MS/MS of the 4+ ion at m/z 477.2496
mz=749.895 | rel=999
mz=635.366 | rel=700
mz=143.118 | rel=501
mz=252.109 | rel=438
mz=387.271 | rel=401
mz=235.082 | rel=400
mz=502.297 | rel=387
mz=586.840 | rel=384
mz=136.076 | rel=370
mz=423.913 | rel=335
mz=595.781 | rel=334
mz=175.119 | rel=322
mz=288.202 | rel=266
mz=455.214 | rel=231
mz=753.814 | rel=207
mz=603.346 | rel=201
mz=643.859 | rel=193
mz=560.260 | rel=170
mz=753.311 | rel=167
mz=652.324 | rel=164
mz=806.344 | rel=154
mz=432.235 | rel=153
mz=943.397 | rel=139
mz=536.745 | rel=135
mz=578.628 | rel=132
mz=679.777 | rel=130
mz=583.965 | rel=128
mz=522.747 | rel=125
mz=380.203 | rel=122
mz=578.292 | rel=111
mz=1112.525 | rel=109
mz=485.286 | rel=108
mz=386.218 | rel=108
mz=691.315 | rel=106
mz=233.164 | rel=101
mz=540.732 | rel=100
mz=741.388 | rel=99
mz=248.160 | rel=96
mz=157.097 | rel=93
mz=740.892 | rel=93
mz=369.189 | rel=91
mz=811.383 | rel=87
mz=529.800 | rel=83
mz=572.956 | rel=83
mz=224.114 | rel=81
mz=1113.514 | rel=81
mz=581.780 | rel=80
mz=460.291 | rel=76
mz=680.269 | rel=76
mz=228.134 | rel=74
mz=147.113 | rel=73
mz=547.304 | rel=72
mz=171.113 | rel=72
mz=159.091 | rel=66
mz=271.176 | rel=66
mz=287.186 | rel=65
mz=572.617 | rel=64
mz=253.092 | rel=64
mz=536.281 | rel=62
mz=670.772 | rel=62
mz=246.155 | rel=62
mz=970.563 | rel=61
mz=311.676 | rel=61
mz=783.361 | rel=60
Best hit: GVNHPDLDRDALTDVLR
Assignment confidence: 99%
Modifications: none
Formula: C80H132N26O28
Mass error: -0.6 ppm
Explained intensity: 36%
Source protein: Transcriptional regulator TipR (tipR, A0A0H3C6G9)
Residues: 180-196
Taxon: Caulobacter vibrioides
Observed mass: 1904.969 Da
Assigned peaks: b2 at 157.10, y1 at 175.12, y2-NH3 at 271.18, y2 at 288.20, y3 at 387.27, y4 at 502.30, y9 2+ at 529.80, b10 2+ at 560.26, y15 3+ at 583.97, b11 2+ at 595.78, y5 at 603.35, y11 2+ at 643.86, b12 2+ at 652.32, y13-H2O 2+ at 740.89, y13-NH3 2+ at 741.39, y13 2+ at 749.90

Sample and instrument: Sample origin: Caulobacter vibrioides NA1000. Conditions of this sample: strain: NA1000; material: cells; genotype: wild type; time: exponential phase; medium: PYE; extract: SCX fraction, IMAC phosphopeptide enrichment. Protease for the digest: trypsin. Mass spectrometer Q Exactive, fragmentation HCD.